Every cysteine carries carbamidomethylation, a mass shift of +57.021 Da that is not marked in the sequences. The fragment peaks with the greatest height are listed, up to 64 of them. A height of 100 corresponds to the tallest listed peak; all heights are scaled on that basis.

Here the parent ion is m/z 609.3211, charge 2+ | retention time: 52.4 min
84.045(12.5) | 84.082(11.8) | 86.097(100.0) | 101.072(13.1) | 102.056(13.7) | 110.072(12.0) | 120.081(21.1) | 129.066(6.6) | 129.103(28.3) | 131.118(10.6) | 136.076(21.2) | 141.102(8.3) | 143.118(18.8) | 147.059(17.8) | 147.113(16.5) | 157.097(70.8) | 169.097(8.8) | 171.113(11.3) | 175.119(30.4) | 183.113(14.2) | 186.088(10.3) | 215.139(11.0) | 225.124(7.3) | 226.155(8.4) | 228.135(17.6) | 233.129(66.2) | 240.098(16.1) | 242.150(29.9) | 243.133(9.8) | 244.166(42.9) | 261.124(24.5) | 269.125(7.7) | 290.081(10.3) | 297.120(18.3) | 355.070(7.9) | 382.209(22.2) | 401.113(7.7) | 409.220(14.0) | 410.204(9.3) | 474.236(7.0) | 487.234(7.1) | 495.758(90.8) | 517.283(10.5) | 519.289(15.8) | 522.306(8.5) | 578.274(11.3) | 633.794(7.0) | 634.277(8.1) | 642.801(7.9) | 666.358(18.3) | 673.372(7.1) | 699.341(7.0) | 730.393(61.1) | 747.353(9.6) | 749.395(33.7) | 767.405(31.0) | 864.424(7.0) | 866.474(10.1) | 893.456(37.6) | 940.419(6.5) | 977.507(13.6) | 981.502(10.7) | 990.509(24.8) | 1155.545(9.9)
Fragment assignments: 147.113: y_1 +K | 244.166: y_2 +P | 517.283: y_4 +CL | 673.372: y_6 +GV | 730.393: y_7 +G | 893.456: y_8 +Y | 990.509: y_9 +P | 495.758: y_9++ | 157.097: b_2 +VG | 228.135: b_3 +A | 226.155: y_2-H2O | 129.103: a_2 | 101.072: internal-GA-CO | 129.066: internal-GA | 141.102: internal-AP-CO | 169.097: internal-AP | 233.129: internal-PY-CO | 261.124: internal-PY | 474.236: internal-PYGGV | 84.082: immonium K-NH3 | 86.097: immonium L/I | 136.076: immonium Y
Suggested sequence: VGAPYGGVCLPK (prob. 0.99)
PTMs: only the fixed ones
Elemental formula: C55H88N14O15S
Mass error: +0.2 ppm
Intensity explained: 55%
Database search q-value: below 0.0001
Order taken from the database: V1-G2, G7-V8, C9-L10

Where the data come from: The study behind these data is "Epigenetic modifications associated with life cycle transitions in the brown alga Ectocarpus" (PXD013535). Sample from Ectocarpus siliculosus. Conditions of this sample: strain: Ec32; material: histones from isolated nuclei; extract: acid-extracted histones, SDS-PAGE gel band, protease digest. The peptides come from proteins digested with trypsin. Spectra from Q Exactive HF-X, fragmentation method HCD.